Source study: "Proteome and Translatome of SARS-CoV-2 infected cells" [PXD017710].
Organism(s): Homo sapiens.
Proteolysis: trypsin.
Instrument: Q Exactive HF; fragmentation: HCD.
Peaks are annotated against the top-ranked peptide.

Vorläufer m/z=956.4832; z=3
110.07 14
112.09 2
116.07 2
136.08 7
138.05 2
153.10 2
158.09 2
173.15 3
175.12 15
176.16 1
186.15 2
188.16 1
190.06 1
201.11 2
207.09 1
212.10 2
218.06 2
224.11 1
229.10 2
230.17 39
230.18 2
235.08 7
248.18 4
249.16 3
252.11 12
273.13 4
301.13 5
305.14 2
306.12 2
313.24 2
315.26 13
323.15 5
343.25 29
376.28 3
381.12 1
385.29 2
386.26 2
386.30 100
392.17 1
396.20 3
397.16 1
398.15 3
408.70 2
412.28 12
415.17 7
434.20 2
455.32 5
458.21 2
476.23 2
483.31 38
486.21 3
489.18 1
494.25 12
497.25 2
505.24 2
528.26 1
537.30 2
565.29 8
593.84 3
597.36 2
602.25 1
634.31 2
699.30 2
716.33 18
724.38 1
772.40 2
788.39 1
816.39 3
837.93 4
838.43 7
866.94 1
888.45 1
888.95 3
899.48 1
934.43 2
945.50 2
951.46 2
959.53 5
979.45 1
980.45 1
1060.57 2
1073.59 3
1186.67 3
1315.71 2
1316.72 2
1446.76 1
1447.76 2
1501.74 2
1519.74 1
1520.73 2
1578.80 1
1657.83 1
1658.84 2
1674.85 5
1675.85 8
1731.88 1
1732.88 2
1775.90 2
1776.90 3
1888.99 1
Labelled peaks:
110.07  immonium H
112.09  immonium R-NH3
136.08  immonium Y
158.09  y1-NH3
175.12  y1
230.17  whole tag
315.26  a1
323.15  int ANH
343.25  b1
408.70  b5(2+)
415.17  int NHY
434.20  y4
486.21  int ANHY
489.18  int PMME
494.25  b2
505.24  y5
528.26  int NHYI
537.30  y8(2+)
565.29  b3
593.84  y9(2+)
602.25  y6-NH3
699.30  y7-NH3
716.33  y7
788.39  a5
816.39  b5
837.93  y13(2+)
838.43  y13(2+) M+1
888.45  y14(2+)
951.46  a6
959.53  int PMMELK[TMT6plex]
979.45  b6
980.45  b6 M+1
1073.59  y8
1186.67  y9
1315.71  y10
1316.72  y10 M+1
1446.76  y11
1447.76  y11 M+1
1657.83  y13-NH3
1658.84  y13-NH3 M+1
1674.85  y13
1675.85  y13 M+1
1775.90  y14
1776.90  y14 M+1
1888.99  y15
Suggested sequence: [TMT6plex]-IC[Trioxidation]ANHYITPMMELK[TMT6plex]PNAGSDR (good, 90%)
Modifications: a TMT 6/10/11-plex tag on the N-terminus, trioxidation on C2 and a TMT 6/10/11-plex tag on K14
Molecular formula: C116[13C]8H201N31[15N]2O38S3
Calculated monoisotopic mass: 2866.4182 Da
Error: +3.4 ppm
Protein: Ran-specific GTPase-activating protein (RANBP1, P43487)
Organism: Homo sapiens
Observed mass: 2866.428 Da